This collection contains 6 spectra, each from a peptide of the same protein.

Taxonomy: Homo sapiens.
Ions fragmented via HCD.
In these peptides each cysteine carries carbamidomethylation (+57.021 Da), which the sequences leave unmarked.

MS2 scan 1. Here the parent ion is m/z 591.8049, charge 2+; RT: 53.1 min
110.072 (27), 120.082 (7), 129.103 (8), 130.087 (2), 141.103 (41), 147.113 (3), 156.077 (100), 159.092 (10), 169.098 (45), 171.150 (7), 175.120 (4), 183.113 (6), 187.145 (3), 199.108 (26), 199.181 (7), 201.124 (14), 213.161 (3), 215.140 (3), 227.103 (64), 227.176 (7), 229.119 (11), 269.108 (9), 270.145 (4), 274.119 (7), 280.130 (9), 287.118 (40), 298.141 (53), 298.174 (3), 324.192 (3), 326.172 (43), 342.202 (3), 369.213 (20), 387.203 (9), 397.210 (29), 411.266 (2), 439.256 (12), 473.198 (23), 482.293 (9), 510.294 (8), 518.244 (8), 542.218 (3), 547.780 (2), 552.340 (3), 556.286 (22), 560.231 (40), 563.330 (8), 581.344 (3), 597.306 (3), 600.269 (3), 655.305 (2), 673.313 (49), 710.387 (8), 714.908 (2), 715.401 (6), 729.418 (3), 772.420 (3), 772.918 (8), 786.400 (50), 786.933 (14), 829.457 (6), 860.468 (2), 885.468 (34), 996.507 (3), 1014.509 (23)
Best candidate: APEVILSWMH [very strong]
Peak annotations: y1+ at 156.077; int. PE at 227.103; b3+ at 298.141; y6+ at 786.400; y5+ at 673.313; b2+ at 169.098; int. PEV at 326.172; a2+ at 141.103; y4+ at 560.231; y2+ at 287.118; y7+ at 885.468; b4+ at 397.210; immonium H at 110.072; int. PE-CO at 199.108; y3+ at 473.198; y8+ at 1014.509; y9++ at 556.286; a4+ at 369.213; int. LS at 201.124; int. PEVI at 439.256; int. EV at 229.119; immonium W at 159.092; y2-H2O+ at 269.108; b3-H2O+ at 280.130; int. LSW at 387.203; b5+ at 510.294; int. LSWM at 518.244; int. IL at 227.176; int. SW at 274.119; int. IL-CO at 199.181; int. LS-H2O at 183.113; a3+ at 270.145; int. EVI at 342.202; int. PEVIL at 552.340; y8-H2O+ at 996.507; int. VI at 213.161; int. EVI-H2O at 324.192; y4-H2O+ at 542.218; y5-H2O+ at 655.305

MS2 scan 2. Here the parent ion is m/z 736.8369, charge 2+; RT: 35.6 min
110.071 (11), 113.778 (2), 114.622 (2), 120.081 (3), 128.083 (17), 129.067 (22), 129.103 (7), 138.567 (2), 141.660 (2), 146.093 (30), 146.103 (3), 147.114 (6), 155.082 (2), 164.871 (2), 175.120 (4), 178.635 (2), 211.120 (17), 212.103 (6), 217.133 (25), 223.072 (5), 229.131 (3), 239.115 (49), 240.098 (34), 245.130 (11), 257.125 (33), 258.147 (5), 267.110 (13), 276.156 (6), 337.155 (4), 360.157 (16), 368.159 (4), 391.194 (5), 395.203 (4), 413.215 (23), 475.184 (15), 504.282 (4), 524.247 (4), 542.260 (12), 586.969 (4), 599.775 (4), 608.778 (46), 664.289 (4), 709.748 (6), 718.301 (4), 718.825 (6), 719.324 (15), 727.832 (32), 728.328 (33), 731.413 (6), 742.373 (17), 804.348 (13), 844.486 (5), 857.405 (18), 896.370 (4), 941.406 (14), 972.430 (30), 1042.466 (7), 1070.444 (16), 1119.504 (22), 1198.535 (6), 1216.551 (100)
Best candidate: QQPFDDSLEHEK [very strong]
Peak annotations: y10+ at 1216.551; b2-H2O+ at 239.115; y10++ at 608.778; b2-NH3+ at 240.098; b2+ at 257.125; parent-NH3++ at 728.328; parent-H2O++ at 727.832; y8+ at 972.430; int. PF-CO at 217.133; y3+ at 413.215; y9+ at 1119.504; y7+ at 857.405; y6+ at 742.373; int. PFD at 360.157; int. PFDD at 475.184; int. EH at 267.110; y4+ at 542.260; int. PF at 245.130; immonium H at 110.071; b9-H2O+ at 1042.466; y1-H2O+ at 129.103; y10-H2O+ at 1198.535; y2+ at 276.156; y1+ at 147.114; y2-H2O+ at 258.147; b3-NH3+ at 337.155; y11-NH3++ at 664.289; y4-H2O+ at 524.247; y10-H2O++ at 599.775; y3-H2O+ at 395.203; immonium F at 120.081; a2+ at 229.131

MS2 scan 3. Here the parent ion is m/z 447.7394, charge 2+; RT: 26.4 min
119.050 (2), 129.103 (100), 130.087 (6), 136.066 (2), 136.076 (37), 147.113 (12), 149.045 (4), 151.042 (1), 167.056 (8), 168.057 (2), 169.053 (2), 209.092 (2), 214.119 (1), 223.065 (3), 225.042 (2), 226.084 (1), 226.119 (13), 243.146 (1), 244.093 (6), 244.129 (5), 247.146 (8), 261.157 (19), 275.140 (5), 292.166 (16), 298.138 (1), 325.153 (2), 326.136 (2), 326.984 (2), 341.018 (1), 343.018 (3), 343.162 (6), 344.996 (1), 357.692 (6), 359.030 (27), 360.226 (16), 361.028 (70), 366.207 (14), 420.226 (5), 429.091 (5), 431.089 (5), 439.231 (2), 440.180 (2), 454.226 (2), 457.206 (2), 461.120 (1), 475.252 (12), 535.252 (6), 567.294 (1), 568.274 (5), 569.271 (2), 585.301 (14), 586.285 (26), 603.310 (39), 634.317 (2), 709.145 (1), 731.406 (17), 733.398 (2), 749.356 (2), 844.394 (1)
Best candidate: YKQDVNK [very strong]
Peak annotations: y1-H2O+ at 129.103; y5+ at 603.310; immonium Y at 136.076; y5-NH3+ at 586.285; y2+ at 261.157; y6+ at 731.406; y3+ at 360.226; b2+ at 292.166; y6++ at 366.207; y5-H2O+ at 585.301; y1+ at 147.113; y4+ at 475.252; y1-NH3+ at 130.087; int. QDV at 343.162; y6-NH3++ at 357.692; b4+ at 535.252; int. QD at 244.093; b3+ at 420.226; b2-NH3+ at 275.140; y2-NH3+ at 244.129; b5+ at 634.317; int. QDVN at 457.206; y2-H2O+ at 243.146; int. VN at 214.119

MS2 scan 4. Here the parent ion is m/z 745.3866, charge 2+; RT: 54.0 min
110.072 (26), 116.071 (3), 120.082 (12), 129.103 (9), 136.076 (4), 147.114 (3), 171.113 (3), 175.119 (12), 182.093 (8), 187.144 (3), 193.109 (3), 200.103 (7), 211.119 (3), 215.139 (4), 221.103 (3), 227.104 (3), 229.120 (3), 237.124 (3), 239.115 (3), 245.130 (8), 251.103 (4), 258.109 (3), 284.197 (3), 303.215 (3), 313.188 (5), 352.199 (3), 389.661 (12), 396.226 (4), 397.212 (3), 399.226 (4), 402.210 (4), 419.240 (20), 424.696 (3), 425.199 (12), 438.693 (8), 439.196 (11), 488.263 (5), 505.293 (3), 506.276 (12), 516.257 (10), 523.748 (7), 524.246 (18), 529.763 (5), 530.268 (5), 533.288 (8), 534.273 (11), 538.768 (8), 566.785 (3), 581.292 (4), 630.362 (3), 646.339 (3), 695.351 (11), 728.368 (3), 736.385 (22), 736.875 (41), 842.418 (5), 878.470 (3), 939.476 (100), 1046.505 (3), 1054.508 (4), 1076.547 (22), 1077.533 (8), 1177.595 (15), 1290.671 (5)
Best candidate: QALTHPFFEPFR [very strong]
Peak annotations: y7+ at 939.476; parent-NH3++ at 736.875; immonium H at 110.072; parent-H2O++ at 736.385; y8+ at 1076.547; y3+ at 419.240; y9+ at 1177.595; y1+ at 175.119; immonium F at 120.082; y5+ at 695.351; b5-NH3+ at 534.273; y8++ at 538.768; b5-H2O+ at 533.288; b2-H2O+ at 182.093; int. PF at 245.130; b2+ at 200.103; b3+ at 313.188; y4-H2O+ at 530.268; y6+ at 842.418; y10+ at 1290.671; y8-H2O++ at 529.763; int. LT at 215.139; b4-H2O+ at 396.226; b9-NH3+ at 1054.508; y3-NH3+ at 402.210; int. LT-CO at 187.144; int. TH at 239.115; int. TH-CO at 211.119; int. TH-H2O at 221.103; b4-NH3+ at 397.212; int. LTH at 352.199; int. EP at 227.104

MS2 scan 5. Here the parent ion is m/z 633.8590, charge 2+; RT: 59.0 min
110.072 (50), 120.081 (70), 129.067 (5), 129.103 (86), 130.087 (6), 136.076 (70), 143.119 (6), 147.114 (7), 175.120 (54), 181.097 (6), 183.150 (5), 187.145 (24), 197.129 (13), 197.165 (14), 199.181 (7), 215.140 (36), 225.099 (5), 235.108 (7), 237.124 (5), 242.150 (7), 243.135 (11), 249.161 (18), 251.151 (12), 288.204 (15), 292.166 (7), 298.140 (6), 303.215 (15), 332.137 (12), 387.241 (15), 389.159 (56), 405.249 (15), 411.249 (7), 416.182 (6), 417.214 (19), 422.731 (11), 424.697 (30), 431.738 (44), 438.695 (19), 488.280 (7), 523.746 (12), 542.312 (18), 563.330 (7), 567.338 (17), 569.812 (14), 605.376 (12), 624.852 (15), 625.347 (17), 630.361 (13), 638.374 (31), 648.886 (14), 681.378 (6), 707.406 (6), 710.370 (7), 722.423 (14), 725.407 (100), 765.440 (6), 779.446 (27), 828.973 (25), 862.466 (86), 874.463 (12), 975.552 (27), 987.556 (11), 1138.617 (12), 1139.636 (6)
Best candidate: KYIHSAGVVHR [very strong]
Peak annotations: y7+ at 725.407; y8+ at 862.466; immonium Y at 136.076; y1+ at 175.120; immonium H at 110.072; y8++ at 431.738; y6+ at 638.374; y9+ at 975.552; b4+ at 542.312; parent-NH3++ at 625.347; y5+ at 567.338; b3+ at 405.249; parent-H2O++ at 624.852; b3-H2O+ at 387.241; y10++ at 569.812; int. IH at 251.151; y10+ at 1138.617; y8-H2O++ at 422.731; b2+ at 292.166; y3+ at 411.249; y9++ at 488.280; int. HS at 225.099; int. AG at 129.067

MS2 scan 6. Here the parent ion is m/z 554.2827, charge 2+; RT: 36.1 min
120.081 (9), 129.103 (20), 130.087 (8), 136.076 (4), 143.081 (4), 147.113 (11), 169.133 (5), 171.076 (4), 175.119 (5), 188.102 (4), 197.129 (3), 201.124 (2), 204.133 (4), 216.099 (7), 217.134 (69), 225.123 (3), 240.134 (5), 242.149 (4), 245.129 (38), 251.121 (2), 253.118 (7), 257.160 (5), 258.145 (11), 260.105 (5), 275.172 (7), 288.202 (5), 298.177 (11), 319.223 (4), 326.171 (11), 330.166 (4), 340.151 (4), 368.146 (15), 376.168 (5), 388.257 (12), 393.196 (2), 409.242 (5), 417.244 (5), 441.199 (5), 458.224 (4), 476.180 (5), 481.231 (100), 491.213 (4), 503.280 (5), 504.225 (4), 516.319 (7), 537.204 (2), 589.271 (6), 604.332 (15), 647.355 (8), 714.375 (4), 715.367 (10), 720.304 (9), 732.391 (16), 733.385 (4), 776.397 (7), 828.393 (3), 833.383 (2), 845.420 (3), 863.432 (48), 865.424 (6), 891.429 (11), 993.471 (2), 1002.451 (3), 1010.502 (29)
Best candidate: PFMQTDLQK [very strong]
Peak annotations: a2+ at 217.134; y7+ at 863.432; b2+ at 245.129; y8+ at 1010.502; y1-H2O+ at 129.103; y6+ at 732.391; y5+ at 604.332; y3+ at 388.257; y1+ at 147.113; y2-NH3+ at 258.145; y6-NH3+ at 715.367; b6+ at 720.304; immonium F at 120.081; y1-NH3+ at 130.087; y2+ at 275.172; b3+ at 376.168; int. MQ at 260.105; y2-H2O+ at 257.160; y4+ at 503.280; int. MQTD at 476.180; y6-H2O+ at 714.375; int. QTDL at 458.224; int. LQ at 242.149; int. TDL at 330.166; b4+ at 504.225; y7-H2O+ at 845.420; y8-NH3+ at 993.471; b7+ at 833.383
Apparently also in the isolation window: NTDEMVELR, charge 2, m/z 553.76; its peaks: y1+ at 175.119; b2+ at 216.099; y2+ at 288.202; y3+ at 417.244; y4+ at 516.319; y5+ at 647.355; y6+ at 776.397; y7+ at 891.429

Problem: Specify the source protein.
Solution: Mitogen-activated protein kinase 13 (MAPK13, O15264).

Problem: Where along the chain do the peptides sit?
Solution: YKQDVNK (10-16), PFMQTDLQK (108-116), KYIHSAGVVHR (139-149), APEVILSWMH (190-199), QALTHPFFEPFR (301-312), QQPFDDSLEHEK (321-332).

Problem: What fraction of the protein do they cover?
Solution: 61 of 365 residues covered (17%).